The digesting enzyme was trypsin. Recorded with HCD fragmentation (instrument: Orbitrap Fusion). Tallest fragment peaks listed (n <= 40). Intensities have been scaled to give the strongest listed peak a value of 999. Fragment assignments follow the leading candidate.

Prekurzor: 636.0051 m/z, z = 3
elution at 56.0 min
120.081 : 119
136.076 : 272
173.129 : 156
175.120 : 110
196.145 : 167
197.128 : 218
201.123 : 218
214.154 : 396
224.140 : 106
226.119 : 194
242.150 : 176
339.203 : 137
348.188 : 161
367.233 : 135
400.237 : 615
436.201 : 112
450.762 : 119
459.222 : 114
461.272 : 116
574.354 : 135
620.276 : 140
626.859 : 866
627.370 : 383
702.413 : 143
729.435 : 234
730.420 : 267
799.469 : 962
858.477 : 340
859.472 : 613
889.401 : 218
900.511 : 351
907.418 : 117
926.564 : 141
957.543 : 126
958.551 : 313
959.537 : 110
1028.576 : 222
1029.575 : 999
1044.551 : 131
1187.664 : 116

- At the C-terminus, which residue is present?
  K = lysine.

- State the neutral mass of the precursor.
  It is 1904.993 Da, since (m/z − 1.00728) × 3 gives that value.

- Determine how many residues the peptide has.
  18 amino acid residues.

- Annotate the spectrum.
  y3 +NSK: 348.188
y4 +I: 461.272
y5 +I: 574.354
y6 +Q: 702.413
y7 +P: 799.469
y7 2+: 400.237
y8 +T: 900.511
y8 2+: 450.762
y11 +TSV: 1187.664
b2 +LS: 201.123
b5 +GSN: 459.222
b9: 907.418
b9-H2O: 889.401
a2: 173.129
internal PQI: 339.203
imm(Y): 136.076

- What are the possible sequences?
  LSGSNPYTSVTPQIINSK
How sure: very strong

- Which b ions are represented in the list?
  b2, b5 and b9.